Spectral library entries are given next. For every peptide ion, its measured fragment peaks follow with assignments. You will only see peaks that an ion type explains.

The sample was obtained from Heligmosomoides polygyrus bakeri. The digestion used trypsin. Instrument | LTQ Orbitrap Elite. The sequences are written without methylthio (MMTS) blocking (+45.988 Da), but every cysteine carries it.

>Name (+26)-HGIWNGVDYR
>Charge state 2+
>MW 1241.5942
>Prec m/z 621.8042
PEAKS
110.071  137 (H immonium) | 136.085  218 (a1) | 164.082  142 (b1) | 175.119  69 (y1) | 193.109  29 (a2) |
221.104  194 (b2) | 306.193  160 (a3) | 321.156  39 (y2-NH3) | 334.188  236 (b3) | 338.183  999 (y2) |
453.211  22 (y3) | 492.273  36 (a4) | 520.269  57 (b4) | 552.278  10 (y4) | 609.301  63 (y5) |
613.295  122 (prec-NH3 2+) | 634.312  54 (b5) | 691.333  33 (b6) | 723.345  108 (y6) | 762.407  16 (a7) |
790.403  43 (b7) | 888.404  37 (b8-NH3) | 892.401  15 (y7-NH3) | 905.429  501 (b8) | 909.423  270 (y7) |
1022.508  93 (y8) | 1068.489  17 (b9) | 1079.528  263 (y9)
Confidence: 85%

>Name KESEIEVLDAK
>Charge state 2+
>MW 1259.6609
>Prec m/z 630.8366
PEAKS
129.101  999 (y1-H2O) | 147.112  298 (y1) | 200.138  83 (y2-H2O) | 218.149  984 (y2) | 240.133  420 (b2-H2O) |
258.145  144 (b2) | 315.165  23 (y3-H2O) | 333.177  254 (y3) | 446.262  193 (y4) | 459.208  82 (int ESEI) |
474.220  78 (b4) | 545.330  146 (y5) | 587.301  121 (b5) | 622.326  718 (prec-NH3 2+) | 656.361  24 (y6-H2O) |
674.372  218 (y6) | 699.322  34 (b6-NH3) | 716.347  144 (b6) | 787.457  201 (y7) | 798.390  42 (b7-NH3) |
815.415  220 (b7) | 916.499  107 (y8) | 928.499  104 (b8) | 985.516  43 (y9-H2O) | 1003.529  836 (y9) |
1043.525  520 (b9) | 1114.561  198 (b10) | 1132.572  600 (y10)
Confidence: 99%

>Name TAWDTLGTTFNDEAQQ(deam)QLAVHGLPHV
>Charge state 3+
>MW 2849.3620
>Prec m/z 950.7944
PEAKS
145.097  123 (a2) | 159.091  490 (W immonium) | 173.092  136 (b2) | 235.118  72 (int PH) | 255.145  64 (y2) |
302.114  162 (int WD) | 352.198  507 (y3) | 359.168  110 (b3) | 385.149  77 (int WDT-H2O) | 403.163  142 (int WDT) |
474.201  172 (b4) | 522.304  157 (y5) | 557.236  117 (b5-H2O) | 575.247  133 (b5) | 659.363  261 (y6) |
670.321  102 (b6-H2O) | 688.331  72 (b6) | 758.432  107 (y7) | 829.472  151 (y8) | 878.936  127 (y16 2+) |
942.553  98 (y9) | 952.469  213 (y17 2+) | 1002.993  286 (y18 2+) | 1053.516  229 (y19 2+) | 1070.613  76 (y10) |
1073.019  236 (y20-H2O 2+) | 1082.026  999 (y20 2+) | 1129.562  88 (y21-H2O 2+) | 1138.569  344 (y21 2+) | 1180.091  67 (y22-H2O 2+) |
1189.092  236 (y22 2+) | 1199.659  71 (y11) | 1237.600  108 (y23-H2O 2+) | 1246.606  241 (y23 2+) | 1327.710  69 (y12) |
1339.646  72 (y24 2+) | 1398.751  80 (y13)
Confidence: 85%
Alternatives: TAWDTLGTTFNDEAQ(deam)QQLAVHGLPHV (10%)

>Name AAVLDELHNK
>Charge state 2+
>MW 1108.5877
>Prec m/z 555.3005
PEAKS
110.071  61 (H immonium) | 115.086  225 (a2) | 129.101  44 (y1-H2O) | 147.112  55 (y1) | 171.113  142 (int AV) |
185.164  193 (int VL-CO) | 213.159  108 (int VL) | 242.149  648 (b3) | 261.155  207 (y2) | 378.188  31 (y6 2+) |
381.188  38 (y3-NH3) | 398.215  264 (y3) | 434.730  268 (y7 2+) | 484.264  351 (y8 2+) | 495.220  66 (int DELH) |
511.299  134 (y4) | 519.784  133 (y9 2+) | 622.329  36 (y5-H2O) | 640.342  197 (y5) | 738.345  70 (y6-NH3) |
755.368  858 (y6) | 850.437  81 (y7-H2O) | 868.452  999 (y7) | 967.520  286 (y8)
Confidence: 99%